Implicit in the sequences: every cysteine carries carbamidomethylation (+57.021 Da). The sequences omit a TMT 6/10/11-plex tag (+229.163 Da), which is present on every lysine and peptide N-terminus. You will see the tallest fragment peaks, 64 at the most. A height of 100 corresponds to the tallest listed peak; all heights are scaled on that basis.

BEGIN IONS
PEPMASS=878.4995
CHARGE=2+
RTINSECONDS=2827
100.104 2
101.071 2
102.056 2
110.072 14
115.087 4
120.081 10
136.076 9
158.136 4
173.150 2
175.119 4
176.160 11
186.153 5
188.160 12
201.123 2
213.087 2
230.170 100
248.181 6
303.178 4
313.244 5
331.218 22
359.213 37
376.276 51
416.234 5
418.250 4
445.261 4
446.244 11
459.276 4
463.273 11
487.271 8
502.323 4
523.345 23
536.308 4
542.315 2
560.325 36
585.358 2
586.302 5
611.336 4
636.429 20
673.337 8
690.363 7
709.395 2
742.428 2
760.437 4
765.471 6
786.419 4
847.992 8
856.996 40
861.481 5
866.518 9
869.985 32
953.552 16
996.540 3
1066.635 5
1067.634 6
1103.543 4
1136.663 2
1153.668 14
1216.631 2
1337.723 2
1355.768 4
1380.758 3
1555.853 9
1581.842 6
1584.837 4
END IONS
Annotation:
| m/z | ion |
|---|---|
| 376.28 | y1 +K |
| 523.35 | y2 +F |
| 636.43 | y3 +L |
| 765.47 | y4 +E |
| 866.52 | y5 +T |
| 953.55 | y6 +S |
| 1066.64 | y7 +L |
| 1153.67 | y8 +S |
| 359.21 | b1 +E |
| 446.24 | b2 +S |
| 690.36 | b4 +R(+0.98)S |
| 1380.76 | y10-NH3 |
| 586.30 | b3-NH3 |
| 673.34 | b4-NH3 |
| 786.42 | b5-NH3 |
| 1103.54 | b8-NH3 |
| 1216.63 | b9-NH3 |
| 331.22 | a1 |
| 418.25 | a2 |
| 869.99 | prec-NH3²⁺ |
| 201.12 | int SL |
| 102.06 | immonium E |
| 120.08 | immonium F |
| 230.17 | intact tag |
| 1067.63 | y7 M+1 |
Top candidate: ESR(+0.98)SLSTELFK, probability 0.45; or ESR(+0.98)SLSTEIFK, probability 0.45
The sequence fits with Ile and with Leu.

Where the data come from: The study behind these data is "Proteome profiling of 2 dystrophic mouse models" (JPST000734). Sample species: Mus musculus. Cleavage enzyme: trypsin. The peptide ions were fragmented by HCD; the mass spectrometer was Q Exactive.